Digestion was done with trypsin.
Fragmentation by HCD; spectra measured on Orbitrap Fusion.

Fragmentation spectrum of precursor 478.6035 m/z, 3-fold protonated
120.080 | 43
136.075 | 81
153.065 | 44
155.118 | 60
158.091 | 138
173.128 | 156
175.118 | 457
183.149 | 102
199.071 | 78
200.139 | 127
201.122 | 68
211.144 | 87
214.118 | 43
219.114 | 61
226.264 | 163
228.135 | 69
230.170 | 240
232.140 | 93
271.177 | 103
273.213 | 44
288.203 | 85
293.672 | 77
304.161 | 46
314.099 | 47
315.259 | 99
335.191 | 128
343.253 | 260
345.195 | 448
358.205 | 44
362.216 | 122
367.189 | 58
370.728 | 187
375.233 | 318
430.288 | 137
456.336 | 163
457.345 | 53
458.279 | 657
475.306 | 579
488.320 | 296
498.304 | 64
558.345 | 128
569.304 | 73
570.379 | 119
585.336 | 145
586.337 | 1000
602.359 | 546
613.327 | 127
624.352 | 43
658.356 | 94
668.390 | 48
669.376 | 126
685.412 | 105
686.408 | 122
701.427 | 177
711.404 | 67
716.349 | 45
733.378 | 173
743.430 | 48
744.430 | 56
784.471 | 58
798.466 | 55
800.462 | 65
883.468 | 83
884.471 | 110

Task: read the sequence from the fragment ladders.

Precursor m/z 478.6035 at 3+ works out to 1432.789 Da neutral mass.

y series read C-terminus first; origin at water plus a proton (19.018):
y1 175.118: +156.100 = R
y2 288.203: +113.085 = L/I
y3 375.233: +87.030 = S
y4 488.320: +113.087 = L/I
y5 602.359: +114.039 = N
y6 701.427: +99.068 = V
From the last y ion up to MH+: 732.37 = an unresolved gap

Starting from a proton (1.007), the b series reads from the N-terminus:
b1 345.195: +344.188 = D with the terminal +229.16
b2 458.279: +113.084 = L/I
b3 586.337: +128.058 = Q
b4 733.378: +147.041 = M(+15.99)

For the matched peptide, (+229.16)-DLQM(+15.99)VNISLR, the calculated mass is 1432.791 Da. Caveat: nothing in these steps tells L from I.

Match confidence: 0.99
Labelled peaks: y1 175.118; y2 288.203; y3 375.233; y4 488.320; y5 602.359; y6 701.427; b1 345.195; b2 458.279; b3 586.337; b4 733.378; y1-NH3 158.091; y2-NH3 271.177; y3-NH3 358.205; y5-NH3 585.336; b4-CH4SO 669.376; b4-NH3 716.349; a2 430.288; a3 558.345; internal IS-CO 173.128; internal NI-CO 200.139; internal IS 201.122; internal VN 214.118; internal NI 228.135; cleaved tag 230.170